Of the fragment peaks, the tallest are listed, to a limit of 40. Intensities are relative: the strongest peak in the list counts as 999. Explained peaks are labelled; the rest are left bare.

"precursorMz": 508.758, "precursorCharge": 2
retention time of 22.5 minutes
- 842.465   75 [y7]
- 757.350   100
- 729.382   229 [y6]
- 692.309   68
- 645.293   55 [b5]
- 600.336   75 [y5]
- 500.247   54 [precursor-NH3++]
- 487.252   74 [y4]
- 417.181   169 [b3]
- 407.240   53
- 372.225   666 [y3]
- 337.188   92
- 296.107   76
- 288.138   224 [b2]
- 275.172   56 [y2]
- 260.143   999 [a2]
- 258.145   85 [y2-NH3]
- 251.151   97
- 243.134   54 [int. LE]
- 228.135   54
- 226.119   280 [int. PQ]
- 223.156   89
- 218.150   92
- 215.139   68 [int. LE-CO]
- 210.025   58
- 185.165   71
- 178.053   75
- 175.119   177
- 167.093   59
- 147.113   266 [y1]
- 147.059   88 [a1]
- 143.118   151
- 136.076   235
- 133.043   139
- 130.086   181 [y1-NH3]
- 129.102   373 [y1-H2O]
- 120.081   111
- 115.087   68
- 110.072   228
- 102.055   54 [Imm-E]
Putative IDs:
1. (+43.01)-MLEIDPQK	0.99
Molecular formula: C43H73N11O15S; Calculated monoisotopic mass: 1015.5008 Da; Backbone bonds with an ion: 7 of 7; Measured neutral mass: 1015.501 Da; Stretches of unproven order: none

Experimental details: Source organism: Homo sapiens. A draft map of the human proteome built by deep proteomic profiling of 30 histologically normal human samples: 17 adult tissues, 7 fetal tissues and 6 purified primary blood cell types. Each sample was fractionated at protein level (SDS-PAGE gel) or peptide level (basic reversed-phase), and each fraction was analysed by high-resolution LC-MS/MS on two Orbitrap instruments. Sample conditions: clinical group: histologically normal; time: adult; material: heart; extract: SDS-PAGE gel protein fractionation; method: gel fractionation, LTQ Orbitrap Velos; fraction: 21. Digestion of the proteins employed trypsin. Fragmentation | HCD.